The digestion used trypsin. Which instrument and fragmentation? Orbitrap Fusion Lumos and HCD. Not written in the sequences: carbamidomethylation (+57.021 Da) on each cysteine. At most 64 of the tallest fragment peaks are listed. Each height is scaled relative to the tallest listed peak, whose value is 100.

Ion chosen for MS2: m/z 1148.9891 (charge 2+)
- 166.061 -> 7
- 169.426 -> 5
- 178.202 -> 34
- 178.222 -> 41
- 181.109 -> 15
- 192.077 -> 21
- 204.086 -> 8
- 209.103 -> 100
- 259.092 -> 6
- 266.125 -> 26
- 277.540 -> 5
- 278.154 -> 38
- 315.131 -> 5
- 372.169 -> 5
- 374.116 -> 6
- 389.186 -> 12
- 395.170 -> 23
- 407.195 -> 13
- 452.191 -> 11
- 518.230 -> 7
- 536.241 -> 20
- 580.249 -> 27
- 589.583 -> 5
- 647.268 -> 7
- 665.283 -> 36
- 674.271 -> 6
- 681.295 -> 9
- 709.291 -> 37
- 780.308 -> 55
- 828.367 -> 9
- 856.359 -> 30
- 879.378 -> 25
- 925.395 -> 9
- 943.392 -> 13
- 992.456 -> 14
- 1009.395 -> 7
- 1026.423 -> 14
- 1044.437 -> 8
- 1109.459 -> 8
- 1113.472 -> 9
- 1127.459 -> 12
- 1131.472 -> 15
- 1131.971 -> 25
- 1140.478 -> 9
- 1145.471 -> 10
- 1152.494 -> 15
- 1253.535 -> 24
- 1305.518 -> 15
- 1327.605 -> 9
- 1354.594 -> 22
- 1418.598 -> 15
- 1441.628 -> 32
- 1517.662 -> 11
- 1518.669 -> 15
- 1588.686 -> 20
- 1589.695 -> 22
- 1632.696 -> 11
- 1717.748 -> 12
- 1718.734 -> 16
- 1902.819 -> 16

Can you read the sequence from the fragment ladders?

In neutral form, the 2+ precursor at m/z 1148.9891 has a mass of 2295.964 Da.

Series: y; read from: C-terminus; start: water plus a proton (19.018):
y2 278.154: +259.136 = possibly K + M
y3 407.195: +129.041 = E
y4 536.241: +129.046 = E
y5 665.283: +129.042 = E
y6 780.308: +115.025 = D
y7 879.378: +99.070 = V
y8 992.456: +113.078 = L/I
y9 1152.494: +160.038 = C(+57.02)
y10 1253.535: +101.041 = T
y11 1354.594: +101.059 = T
y12 1441.628: +87.034 = S
y13 1588.686: +147.058 = F
y14 1717.748: +129.062 = E
y16 1902.819: +185.071 = possibly A + N, or G + Q
MH+ exceeds the last y ion by 394.15, corresponding to an unassigned stretch

The b ladder begins at 1.007 (a proton) and is read from the N-terminus:
b2 209.103: +208.096 = possibly A + H
b3 266.125: +57.022 = G
b4 395.170: +129.045 = E
b5 452.191: +57.021 = G
b6 580.249: +128.058 = Q
b7 709.291: +129.042 = E
b8 856.359: +147.068 = F
b9 943.392: +87.033 = S
b10 1044.437: +101.045 = T
b12 1305.518: +261.081 = possibly C(+57.02) + T, or M(+15.99) + N
b13 1418.598: +113.080 = L/I
b14 1517.662: +99.064 = V
b15 1632.696: +115.034 = D

These steps get as far as (208.096 Da)GEGQEFSTTCLVDEEE(259.136 Da), leaving the gaps open. Any L could be I.

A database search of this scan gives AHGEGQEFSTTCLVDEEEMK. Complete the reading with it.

The gap of 208.096 is AH, calculated 208.096.
The gap of 259.136 is MK, calculated 259.135.
Total: 2295.962 Da calculated, 2295.964 Da from the precursor.

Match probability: 0.99
Labelled peaks: 278.154 (y2); 407.195 (y3); 536.241 (y4); 665.283 (y5); 780.308 (y6); 879.378 (y7); 992.456 (y8); 1152.494 (y9); 1253.535 (y10); 1354.594 (y11); 1441.628 (y12); 1588.686 (y13); 1717.748 (y14); 1902.819 (y16); 1113.472 (y19++); 209.103 (b2); 266.125 (b3); 395.170 (b4); 452.191 (b5); 580.249 (b6); 709.291 (b7); 856.359 (b8); 943.392 (b9); 1044.437 (b10); 1305.518 (b12); 1418.598 (b13); 1517.662 (b14); 1632.696 (b15); 389.186 (y3-H2O); 518.230 (y4-H2O); 647.268 (y5-H2O); 1026.423 (b10-H2O); 181.109 (a2); 681.295 (a7); 828.367 (a8); 1140.478 (p-NH3++); 259.092 (internal-EE); 315.131 (internal-EGQ); 1518.669 (b14 iso1); 1589.695 (y13 iso1)